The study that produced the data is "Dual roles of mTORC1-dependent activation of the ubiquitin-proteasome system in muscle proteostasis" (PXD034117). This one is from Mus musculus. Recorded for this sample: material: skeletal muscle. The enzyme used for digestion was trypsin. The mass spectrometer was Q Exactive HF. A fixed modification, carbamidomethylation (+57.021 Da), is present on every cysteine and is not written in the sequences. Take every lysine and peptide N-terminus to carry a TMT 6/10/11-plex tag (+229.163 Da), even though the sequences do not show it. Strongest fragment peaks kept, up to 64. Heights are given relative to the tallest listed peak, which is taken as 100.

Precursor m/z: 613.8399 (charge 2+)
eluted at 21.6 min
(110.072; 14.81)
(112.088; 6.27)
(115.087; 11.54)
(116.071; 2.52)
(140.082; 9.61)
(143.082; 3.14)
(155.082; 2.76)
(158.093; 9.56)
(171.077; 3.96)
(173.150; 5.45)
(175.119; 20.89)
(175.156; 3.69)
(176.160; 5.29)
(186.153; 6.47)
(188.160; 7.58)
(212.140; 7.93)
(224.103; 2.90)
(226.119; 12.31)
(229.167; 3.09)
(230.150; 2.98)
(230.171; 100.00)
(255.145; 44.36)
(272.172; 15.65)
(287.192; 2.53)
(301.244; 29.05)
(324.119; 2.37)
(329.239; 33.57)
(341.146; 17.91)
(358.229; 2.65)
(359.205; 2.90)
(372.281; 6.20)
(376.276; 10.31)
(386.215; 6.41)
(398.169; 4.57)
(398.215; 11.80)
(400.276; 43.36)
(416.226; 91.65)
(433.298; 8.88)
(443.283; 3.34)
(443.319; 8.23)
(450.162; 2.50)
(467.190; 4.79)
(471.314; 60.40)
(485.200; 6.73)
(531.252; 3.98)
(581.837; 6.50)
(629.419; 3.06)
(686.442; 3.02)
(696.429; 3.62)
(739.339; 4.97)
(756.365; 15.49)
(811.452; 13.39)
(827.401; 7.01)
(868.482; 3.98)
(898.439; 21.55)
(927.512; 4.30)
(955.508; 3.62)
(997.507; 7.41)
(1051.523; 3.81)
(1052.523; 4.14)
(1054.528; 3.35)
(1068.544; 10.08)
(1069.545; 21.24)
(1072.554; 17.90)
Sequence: VAAPQDGSPR [0.99]
Mods: only the fixed ones; Molecular formula: C49[13C]4H88N15[15N]O17; Calculated monoisotopic mass: 1225.6618 Da; Mass error: +2.8 ppm; Matched intensity: 75%; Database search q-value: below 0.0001; Protein match: Steroid receptor RNA activator 1 (Sra1, Q80VJ2); Position in protein: 41-50; Taxon: Mus musculus
Ions assigned: 230.171 [whole tag] | 416.226 [y(4)] | 471.314 [b(3)] | 255.145 [y(2)-NH3] | 400.276 [b(2)] | 329.239 [b(1)] | 301.244 [a(1)] | 898.439 [y(9)] | 175.119 [y(1)] | 341.146 [internal-PQD] | 272.172 [y(2)] | 756.365 [y(7)] | 811.452 [b(6)] | 226.119 [internal-PQ] | 398.215 [y(4)-H2O] | 115.087 [internal-AA-CO] | 158.093 [y(1)-NH3] | 443.319 [a(3)] | 827.401 [y(8)] | 485.200 [internal-PQDGS] | 112.088 [imm(R-NH3)] | 372.281 [a(2)] | 739.339 [y(7)-NH3] | 398.169 [internal-PQDG] | 927.512 [a(8)] | 868.482 [b(7)] | 531.252 [y(5)] | 955.508 [b(8)] | 696.429 [b(5)] | 143.082 [internal-AA] | 359.205 [y(3)]